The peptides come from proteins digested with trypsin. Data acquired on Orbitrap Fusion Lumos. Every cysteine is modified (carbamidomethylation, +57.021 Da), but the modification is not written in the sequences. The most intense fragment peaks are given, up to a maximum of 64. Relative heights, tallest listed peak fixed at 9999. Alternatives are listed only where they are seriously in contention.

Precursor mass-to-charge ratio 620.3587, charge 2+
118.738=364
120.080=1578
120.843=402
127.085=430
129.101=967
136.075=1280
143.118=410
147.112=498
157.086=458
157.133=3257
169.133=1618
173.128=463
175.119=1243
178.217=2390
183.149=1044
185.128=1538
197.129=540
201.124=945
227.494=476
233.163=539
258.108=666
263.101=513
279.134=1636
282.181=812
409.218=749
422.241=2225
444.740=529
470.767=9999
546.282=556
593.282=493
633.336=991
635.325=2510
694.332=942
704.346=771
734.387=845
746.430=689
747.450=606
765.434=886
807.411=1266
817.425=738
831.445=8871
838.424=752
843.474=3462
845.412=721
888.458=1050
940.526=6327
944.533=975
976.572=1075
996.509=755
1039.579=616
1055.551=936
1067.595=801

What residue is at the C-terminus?
Residue: arginine (R).

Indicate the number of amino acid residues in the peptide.
It has 11 residues.

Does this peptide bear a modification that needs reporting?
No, none.

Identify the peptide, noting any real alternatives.
LSVPPLVEVMR, probability 99%

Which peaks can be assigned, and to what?
a2	173.128
y1	175.119
b2	201.124
b3-H2O	282.181
y7^2+	422.241
y8^2+	470.767
y5	633.336
y7	843.474
y8	940.526

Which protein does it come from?
Basal cell adhesion molecule (BCAM, P50895), residues 35 to 45.

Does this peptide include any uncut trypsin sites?
Zero missed sites.

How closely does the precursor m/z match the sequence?
Calculation gives m/z 620.3601, hence an error of -2.3 ppm.